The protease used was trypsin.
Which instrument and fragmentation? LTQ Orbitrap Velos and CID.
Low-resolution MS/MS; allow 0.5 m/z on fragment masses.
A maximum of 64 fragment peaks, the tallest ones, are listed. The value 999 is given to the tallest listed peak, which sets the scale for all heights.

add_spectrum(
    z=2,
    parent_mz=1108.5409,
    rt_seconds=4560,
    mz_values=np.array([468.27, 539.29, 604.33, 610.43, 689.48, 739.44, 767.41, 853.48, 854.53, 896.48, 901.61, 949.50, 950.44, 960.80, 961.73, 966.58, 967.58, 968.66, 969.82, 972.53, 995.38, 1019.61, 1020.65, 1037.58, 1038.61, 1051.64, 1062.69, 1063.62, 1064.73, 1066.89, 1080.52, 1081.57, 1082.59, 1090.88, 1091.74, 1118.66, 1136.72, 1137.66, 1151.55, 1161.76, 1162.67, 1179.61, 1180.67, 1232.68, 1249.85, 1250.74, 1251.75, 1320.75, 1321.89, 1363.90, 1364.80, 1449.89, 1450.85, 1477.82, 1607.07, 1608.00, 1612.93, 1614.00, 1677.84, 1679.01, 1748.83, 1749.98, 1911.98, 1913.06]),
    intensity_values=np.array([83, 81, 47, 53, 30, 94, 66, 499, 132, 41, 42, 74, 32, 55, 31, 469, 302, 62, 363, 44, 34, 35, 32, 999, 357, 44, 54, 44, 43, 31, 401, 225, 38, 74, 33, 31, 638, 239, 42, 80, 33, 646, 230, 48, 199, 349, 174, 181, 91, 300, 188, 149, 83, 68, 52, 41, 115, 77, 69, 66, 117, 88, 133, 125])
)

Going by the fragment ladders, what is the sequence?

The precursor m/z of 1108.5409 at charge 2+ translates to a neutral mass of 2215.067 Da.

Series: y; read from: C-terminus; start: water plus a proton (19.018):
y? 468.27: +449.25 = an unassigned stretch
y? 539.29: +71.02 = A
y? 610.43: +71.14 = A
y? 739.44: +129.01 = E
y? 853.48: +114.04 = N
y? 966.58: +113.10 = L/I
y? 1037.58: +71.00 = A
y? 1136.72: +99.14 = V
y? 1249.85: +113.13 = L/I
y? 1320.75: +70.90 = A
y? 1449.89: +129.14 = E
y? 1612.93: +163.04 = Y
Whole peptide (MH+) minus the last y ion: 603.14 = an unassigned stretch

The b series goes from the N-terminus, and its starting value is a proton (1.007):
b? 604.33: +603.32 = an unassigned stretch
b? 767.41: +163.08 = Y
b? 896.48: +129.07 = E
b? 1080.52: +184.04 = a gap that could be A + L/I, or P + S
b? 1179.61: +99.09 = V
b? 1250.74: +71.13 = A
b? 1363.90: +113.16 = L/I
b? 1477.82: +113.92 = N
b? 1677.84: +200.02 = a gap that could be A + E, or C + P, or L/I + S, or T + V
b? 1748.83: +70.99 = A
b? 1911.98: +163.15 = Y
Mass difference, last b ion to MH+ minus H2O: 286.08 = an unassigned stretch

Combined: (603.32 Da)YEALVALNEAAY(286.08 Da). These steps give only the mass of each gap. I and L are not distinguished.

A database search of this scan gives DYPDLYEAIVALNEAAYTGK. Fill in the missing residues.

603.32 = DYPDL (calculated 603.254)
286.08 = TGK (calculated 286.164)
Total: 2215.068 Da calculated, 2215.067 Da from the precursor.

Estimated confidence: almost certain, 99%
Annotated peaks: y_4 at 468.27 | y_5 at 539.29 | b_5 at 604.33 | y_6 at 610.43 | y_7 at 739.44 | b_6 at 767.41 | y_8 at 853.48 | y_8 M+1 at 854.53 | b_7 at 896.48 | y_9 at 966.58 | y_18 2+ at 969.82 | y_10-H2O at 1019.61 | y_10 at 1037.58 | y_10 M+1 at 1038.61 | b_9-H2O at 1062.69 | b_9-H2O M+1 at 1063.62 | b_9 at 1080.52 | b_9 M+1 at 1081.57 | y_11-H2O at 1118.66 | y_11 at 1136.72 | y_11 M+1 at 1137.66 | a_10 at 1151.55 | b_10-H2O at 1161.76 | b_10-H2O M+1 at 1162.67 | b_10 at 1179.61 | b_10 M+1 at 1180.67 | y_12 at 1249.85 | b_11 at 1250.74 | b_11 M+1 at 1251.75 | y_13 at 1320.75 | y_13 M+1 at 1321.89 | b_12 at 1363.90 | b_12 M+1 at 1364.80 | y_14 at 1449.89 | y_14 M+1 at 1450.85 | b_13 at 1477.82 | y_15 at 1612.93 | y_15 M+1 at 1614.00 | b_15 at 1677.84 | b_15 M+1 at 1679.01 | b_16 at 1748.83 | b_16 M+1 at 1749.98 | b_17 at 1911.98 | b_17 M+1 at 1913.06